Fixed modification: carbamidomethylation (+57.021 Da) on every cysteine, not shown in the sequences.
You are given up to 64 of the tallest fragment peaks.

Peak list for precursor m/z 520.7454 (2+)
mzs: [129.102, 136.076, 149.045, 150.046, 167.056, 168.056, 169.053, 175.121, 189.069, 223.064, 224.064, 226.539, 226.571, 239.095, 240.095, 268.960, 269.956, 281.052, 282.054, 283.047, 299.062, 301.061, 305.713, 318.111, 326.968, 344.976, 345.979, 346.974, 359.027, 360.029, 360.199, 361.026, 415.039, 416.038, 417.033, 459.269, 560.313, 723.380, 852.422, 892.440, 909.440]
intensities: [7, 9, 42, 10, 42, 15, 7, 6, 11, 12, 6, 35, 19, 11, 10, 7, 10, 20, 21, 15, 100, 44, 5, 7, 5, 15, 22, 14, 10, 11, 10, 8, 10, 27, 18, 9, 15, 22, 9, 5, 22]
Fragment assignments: 136.08 = immonium Y, 175.12 = y1, 189.07 = b2, 318.11 = b3, 360.20 = y3, 459.27 = y4, 560.31 = y5, 723.38 = y6, 852.42 = y7, 909.44 = y8
Candidate peptides:
1. MGEYTVGQR (99%)
Modifications: none; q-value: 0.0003; Species: Fervidobacterium gondwanense; Measured neutral mass: 1039.476 Da; Residues whose order the peaks leave open: G7-Q8

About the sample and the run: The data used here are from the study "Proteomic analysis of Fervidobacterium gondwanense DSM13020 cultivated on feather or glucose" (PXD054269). Species sampled: Fervidobacterium gondwanense DSM 13020. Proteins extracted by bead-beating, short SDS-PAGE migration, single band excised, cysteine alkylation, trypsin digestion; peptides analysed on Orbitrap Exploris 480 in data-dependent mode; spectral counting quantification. Experimental condition: strain: DSM 13020; genome: CP126501. Enzyme used for proteolysis: trypsin. Measurements were performed with Orbitrap Exploris 480 as the instrument.